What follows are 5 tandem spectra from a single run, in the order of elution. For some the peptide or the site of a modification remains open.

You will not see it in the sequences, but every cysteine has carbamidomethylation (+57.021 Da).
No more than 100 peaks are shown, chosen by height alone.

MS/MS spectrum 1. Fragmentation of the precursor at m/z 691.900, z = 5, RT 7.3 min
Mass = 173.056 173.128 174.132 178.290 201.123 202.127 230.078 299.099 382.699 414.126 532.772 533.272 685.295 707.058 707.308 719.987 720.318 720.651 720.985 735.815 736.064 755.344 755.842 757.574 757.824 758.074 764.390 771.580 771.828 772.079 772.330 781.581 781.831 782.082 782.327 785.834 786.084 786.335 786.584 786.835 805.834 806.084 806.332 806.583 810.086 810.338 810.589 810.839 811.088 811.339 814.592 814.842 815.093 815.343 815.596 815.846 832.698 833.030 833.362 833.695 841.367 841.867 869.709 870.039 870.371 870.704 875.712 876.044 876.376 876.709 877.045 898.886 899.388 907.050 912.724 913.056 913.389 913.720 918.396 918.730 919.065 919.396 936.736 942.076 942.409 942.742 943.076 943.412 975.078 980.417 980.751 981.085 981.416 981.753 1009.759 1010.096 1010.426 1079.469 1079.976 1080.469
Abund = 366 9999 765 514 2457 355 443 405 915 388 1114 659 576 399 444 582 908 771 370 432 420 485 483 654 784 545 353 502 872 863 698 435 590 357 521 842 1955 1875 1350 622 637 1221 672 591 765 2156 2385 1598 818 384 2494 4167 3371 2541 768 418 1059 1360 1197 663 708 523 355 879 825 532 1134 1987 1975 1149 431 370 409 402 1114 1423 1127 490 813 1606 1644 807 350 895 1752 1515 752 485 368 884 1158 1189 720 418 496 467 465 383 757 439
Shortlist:
- SLNGGSDAQESNHPQHN(deam)GDSNEDGKDSREASSK | 55%
- SLN(deam)GGSDAQESNHPQHNGDSNEDGKDSREASSK | 30%
- SLNGGSDAQESNHPQHNGDSNEDGKDSREASSK isolated at M+1 | 5%
Assigned peaks under the best match:
a2: 173.128
b2: 201.123
y24(3+): 876.044
y24(3+) iso1: 876.376
y26(3+): 942.409
y25(3+) iso1: 919.065
y25(3+): 918.730
y26(3+) iso1: 942.742
y24(3+) iso2: 876.709
y10(2+): 532.772
y7(2+): 382.699
y20(3+): 720.318
y25(3+) iso2: 919.396
y20(3+) iso1: 720.651
a2 iso1: 174.132
y20(2+): 1079.976
y26(3+) iso2: 943.076
y16(2+): 841.367
y10(2+) iso1: 533.272
y16(2+) iso1: 841.867
y14(2+): 755.344
y26(3+) iso3: 943.412
y14(2+) iso1: 755.842
y20(2+) iso1: 1080.469
y24(3+) iso3: 877.045
y17(2+) iso1: 899.388
y20(3+) iso2: 720.985
y17(2+): 898.886
b2 iso1: 202.127
y7: 764.390

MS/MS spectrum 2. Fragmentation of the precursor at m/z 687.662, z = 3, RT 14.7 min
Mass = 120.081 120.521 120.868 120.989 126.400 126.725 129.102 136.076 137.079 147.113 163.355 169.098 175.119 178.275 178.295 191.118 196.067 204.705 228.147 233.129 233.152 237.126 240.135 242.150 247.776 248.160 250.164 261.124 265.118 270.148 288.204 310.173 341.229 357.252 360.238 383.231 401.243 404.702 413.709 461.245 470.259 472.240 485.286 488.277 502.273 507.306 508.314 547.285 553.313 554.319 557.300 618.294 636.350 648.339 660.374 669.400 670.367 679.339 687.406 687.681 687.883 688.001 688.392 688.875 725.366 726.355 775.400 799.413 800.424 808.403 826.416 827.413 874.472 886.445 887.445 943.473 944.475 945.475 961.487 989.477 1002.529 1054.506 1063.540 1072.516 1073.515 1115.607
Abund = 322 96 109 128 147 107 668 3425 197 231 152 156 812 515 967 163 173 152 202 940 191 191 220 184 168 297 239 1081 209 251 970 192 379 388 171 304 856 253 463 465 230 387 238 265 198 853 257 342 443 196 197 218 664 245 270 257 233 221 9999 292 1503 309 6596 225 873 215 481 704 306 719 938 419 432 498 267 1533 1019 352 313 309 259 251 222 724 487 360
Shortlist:
- ARLPN(deam)GDTYEGSYEFGKR | 95%
Intensity explained: 35%
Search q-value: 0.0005
Order not fixed by the main ion series: A1-R2, P4-N5, G6-D7, G16-K17
Assigned peaks:
Y immonium: 136.076
y8: 943.473
y8 iso1: 944.475
b8: 826.416
b7: 725.366
y4: 507.306
y1: 175.119
y9: 1072.516
b8-H2O: 808.403
y6: 799.413
y5: 636.350
y7: 886.445
y9 iso1: 1073.515
b8(2+): 413.709
b5: 553.313
b8 iso1: 827.413
y8(2+): 472.240
b3: 341.229
y8 iso2: 945.475
F immonium: 120.081
b9: 989.477
y7 iso1: 887.445
y4 iso1: 508.314
b8-H2O(2+): 404.702
y9-H2O: 1054.506
y10(2+): 618.294
int TY: 265.118
b2: 228.147
Y immonium iso1: 137.079
b5 iso1: 554.319
int TY-CO: 237.126
y3: 360.238

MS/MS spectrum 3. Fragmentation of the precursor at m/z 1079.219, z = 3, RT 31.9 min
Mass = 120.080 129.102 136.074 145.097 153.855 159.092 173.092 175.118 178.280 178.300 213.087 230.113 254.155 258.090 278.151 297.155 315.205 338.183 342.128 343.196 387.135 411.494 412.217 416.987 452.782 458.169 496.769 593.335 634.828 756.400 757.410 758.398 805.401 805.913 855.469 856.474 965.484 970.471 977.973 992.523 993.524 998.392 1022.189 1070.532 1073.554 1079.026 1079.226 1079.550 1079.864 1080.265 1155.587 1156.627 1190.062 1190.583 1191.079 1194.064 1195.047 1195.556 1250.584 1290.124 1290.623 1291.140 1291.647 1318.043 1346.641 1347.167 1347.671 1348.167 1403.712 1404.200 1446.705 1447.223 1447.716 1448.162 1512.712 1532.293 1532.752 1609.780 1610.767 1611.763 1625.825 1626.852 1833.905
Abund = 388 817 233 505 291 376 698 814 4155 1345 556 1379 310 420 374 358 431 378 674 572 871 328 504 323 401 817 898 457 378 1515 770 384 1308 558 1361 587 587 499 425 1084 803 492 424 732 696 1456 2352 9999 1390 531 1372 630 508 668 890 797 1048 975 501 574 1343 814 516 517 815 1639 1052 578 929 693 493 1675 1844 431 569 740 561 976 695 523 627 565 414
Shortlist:
- TAGLSLLAEERQEN(deam)LPDEIYHVYSFALR | 55%
- TAGLSLLAEERQ(deam)ENLPDEIYHVYSFALR | 40%
The doubt is over which residue is modified.
Assigned peaks under the best match:
y24(2+) iso1: 1447.716
y24(2+): 1447.223
y22(2+): 1347.167
y6: 756.400
b3: 230.113
y9: 1155.587
y7: 855.469
y21(2+): 1290.623
y13(2+): 805.401
y8: 992.523
y22(2+) iso1: 1347.671
y13: 1609.780
y23(2+): 1403.712
y8(2+): 496.769
y19(2+) iso1: 1191.079
y1: 175.118
y8 iso1: 993.524
y6 iso1: 757.410
y26(2+): 1532.293
b2: 173.092
int PDE: 342.128
y19(2+): 1190.583
y7 iso1: 856.474
y22(2+) iso2: 1348.167
b4: 343.196
b15: 1626.852
int PD: 213.087
a2: 145.097
b5-H2O: 412.217
y5: 593.335
a4: 315.205
F immonium: 120.080
Y immonium: 136.074

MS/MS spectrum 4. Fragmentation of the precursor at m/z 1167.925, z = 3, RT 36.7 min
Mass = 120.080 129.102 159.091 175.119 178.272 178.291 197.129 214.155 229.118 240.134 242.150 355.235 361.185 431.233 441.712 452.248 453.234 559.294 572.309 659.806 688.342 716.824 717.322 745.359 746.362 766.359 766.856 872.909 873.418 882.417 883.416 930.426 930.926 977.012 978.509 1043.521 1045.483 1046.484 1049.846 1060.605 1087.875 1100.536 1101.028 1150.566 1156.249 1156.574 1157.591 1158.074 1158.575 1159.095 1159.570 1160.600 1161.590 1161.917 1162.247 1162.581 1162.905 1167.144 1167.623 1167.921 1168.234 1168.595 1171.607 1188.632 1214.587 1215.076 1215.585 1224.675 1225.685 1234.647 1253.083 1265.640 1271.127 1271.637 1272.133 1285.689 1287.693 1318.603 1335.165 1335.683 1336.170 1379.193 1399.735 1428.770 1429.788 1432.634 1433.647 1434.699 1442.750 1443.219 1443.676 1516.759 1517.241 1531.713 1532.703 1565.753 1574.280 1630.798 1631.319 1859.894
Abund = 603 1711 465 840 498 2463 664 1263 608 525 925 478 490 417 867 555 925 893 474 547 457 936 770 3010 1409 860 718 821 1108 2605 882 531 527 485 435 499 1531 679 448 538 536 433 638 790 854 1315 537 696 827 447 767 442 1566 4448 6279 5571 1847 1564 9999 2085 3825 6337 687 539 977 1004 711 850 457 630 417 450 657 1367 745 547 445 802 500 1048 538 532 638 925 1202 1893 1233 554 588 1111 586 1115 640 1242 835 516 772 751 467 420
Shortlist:
- QLLDFSQKLDINLLDNVVNCLYHGEGAQQR isolated at M+1 | 65%
- QLLDFSQ(deam)KLDINLLDNVVNCLYHGEGAQQR | 10%
- QLLDFSQKLDIN(deam)LLDNVVNCLYHGEGAQQR | 5%
Assigned peaks under the best match:
parent-NH3(3+) iso1: 1162.247
parent-NH3(3+) iso2: 1162.581
parent-NH3(3+): 1161.917
y7: 745.359
y8: 882.417
y12: 1432.634
parent-NH3(3+) iso3: 1162.905
parent-H2O(3+): 1161.590
y9: 1045.483
y7 iso1: 746.362
y22(2+) iso1: 1271.637
a2: 214.155
y13: 1531.713
y12 iso1: 1433.647
y15(2+) iso1: 873.418
y21(2+): 1214.587
y12(2+): 716.824
b2: 242.150
b4-NH3: 453.234
y5: 559.294
y8 iso1: 883.416
y8(2+): 441.712
y13(2+): 766.359
y1: 175.119
y13 iso1: 1532.703
y15(2+): 872.909
y11: 1318.603
y12(2+) iso1: 717.322
y14: 1630.798
y22(2+) iso2: 1272.133
y13(2+) iso1: 766.856
b10-NH3: 1171.607
y9 iso1: 1046.484
y22(2+): 1271.127
y19(2+) iso1: 1101.028
int LD: 229.118
F immonium: 120.080
y25(2+): 1442.750
b4-H2O: 452.248
y11(2+): 659.806
b10: 1188.632
y16(2+): 930.426
y16(2+) iso1: 930.926
y23(2+): 1335.165
y18(2+): 1043.521
b17-NH3(2+): 977.012
b3: 355.235
y6: 688.342
y19(2+): 1100.536
y3: 431.233

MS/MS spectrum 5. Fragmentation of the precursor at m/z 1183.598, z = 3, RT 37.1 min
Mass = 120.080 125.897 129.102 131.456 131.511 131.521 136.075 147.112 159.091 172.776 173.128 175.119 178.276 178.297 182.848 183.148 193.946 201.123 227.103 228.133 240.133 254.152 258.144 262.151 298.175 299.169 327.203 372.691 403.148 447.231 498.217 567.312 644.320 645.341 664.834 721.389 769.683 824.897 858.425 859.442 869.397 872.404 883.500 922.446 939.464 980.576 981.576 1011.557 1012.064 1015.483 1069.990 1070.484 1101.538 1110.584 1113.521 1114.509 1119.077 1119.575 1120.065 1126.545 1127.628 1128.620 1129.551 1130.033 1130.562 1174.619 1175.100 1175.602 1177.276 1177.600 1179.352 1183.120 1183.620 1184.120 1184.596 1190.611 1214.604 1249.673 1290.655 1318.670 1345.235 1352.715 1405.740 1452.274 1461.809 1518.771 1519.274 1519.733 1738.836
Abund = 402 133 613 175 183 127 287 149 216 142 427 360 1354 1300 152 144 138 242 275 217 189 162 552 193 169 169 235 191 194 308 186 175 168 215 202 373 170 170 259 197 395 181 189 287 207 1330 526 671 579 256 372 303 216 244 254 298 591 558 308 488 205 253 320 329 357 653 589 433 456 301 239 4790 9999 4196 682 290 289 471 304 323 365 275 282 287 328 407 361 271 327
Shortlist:
- SLGLSDDDIVKFSEAEHWLDYFPPLAVQDLK isolated at M+1 | 90%
Intensity explained: 16%
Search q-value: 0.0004
Order not fixed by the main ion series: S1-L2, L4-V10, K11-F12, S13-H17, W18-L19, P23-L30
Assigned peaks:
y9: 980.576
y1-H2O: 129.102
b3: 258.144
y9 iso1: 981.576
b11-NH3: 1126.545
parent-H2O(3+): 1177.276
a2: 173.128
F immonium: 120.080
b20(2+): 1129.551
b12: 1290.655
b17(2+): 922.446
Y immonium: 136.075
y12: 1405.740
b10: 1015.483
b2: 201.123
W immonium: 159.091
y10: 1127.628
b3-H2O: 240.133
int AVQ: 299.169
y1: 147.112

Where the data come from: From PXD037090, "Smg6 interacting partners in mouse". The sample derives from Mus musculus. The peptides result from digestion with trypsin. Measured on LTQ Orbitrap Elite (HCD).